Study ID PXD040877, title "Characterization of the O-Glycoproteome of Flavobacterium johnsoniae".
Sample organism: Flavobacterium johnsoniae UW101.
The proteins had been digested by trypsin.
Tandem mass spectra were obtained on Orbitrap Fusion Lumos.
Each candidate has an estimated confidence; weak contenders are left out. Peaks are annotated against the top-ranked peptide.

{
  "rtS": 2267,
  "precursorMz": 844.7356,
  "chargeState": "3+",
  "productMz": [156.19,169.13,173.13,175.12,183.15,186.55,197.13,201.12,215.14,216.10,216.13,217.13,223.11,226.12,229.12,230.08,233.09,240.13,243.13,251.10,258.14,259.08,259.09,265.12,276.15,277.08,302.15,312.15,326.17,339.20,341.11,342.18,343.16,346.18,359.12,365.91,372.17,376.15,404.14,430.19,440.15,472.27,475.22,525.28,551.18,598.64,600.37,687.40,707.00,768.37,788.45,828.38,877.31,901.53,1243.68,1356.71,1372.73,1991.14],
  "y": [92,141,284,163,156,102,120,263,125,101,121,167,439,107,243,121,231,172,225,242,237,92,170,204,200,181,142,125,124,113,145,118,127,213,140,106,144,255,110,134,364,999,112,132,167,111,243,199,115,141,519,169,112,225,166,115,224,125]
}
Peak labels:
ion	m/z
y2 +EK	276.15
y4 +PV	472.27
y5 +K	600.37
y6 +S	687.40
y7 +T	788.45
y8 +L	901.53
y11 +NDL	1243.68
y12 +E	1372.73
b2 +YS	251.10
y2-H2O	258.14
b2-H2O	233.09
b3-H2O	346.18
b4-H2O	475.22
a2	223.11
int. PVE	326.17
int. END-H2O	341.11
int. VEN	343.16
int. END	359.12
int. LEE	372.17
int. M(+15.99)EV	376.15
int. EYM(+15.99)	440.15
Ranked matches:
- YSLEEYM(+15.99)EVENDLLTSKPVEK, probability 0.90
Modifications: oxidation on M7
Formula: C111H174N24O41S
Share of listed intensity explained: 51%
Protein match: Cell division protein FtsZ (ftsZ, A5FIX1)
Residues whose order the peaks leave open: Y1-S2, L3-V9, N11-L13, P18-V19, E20-K21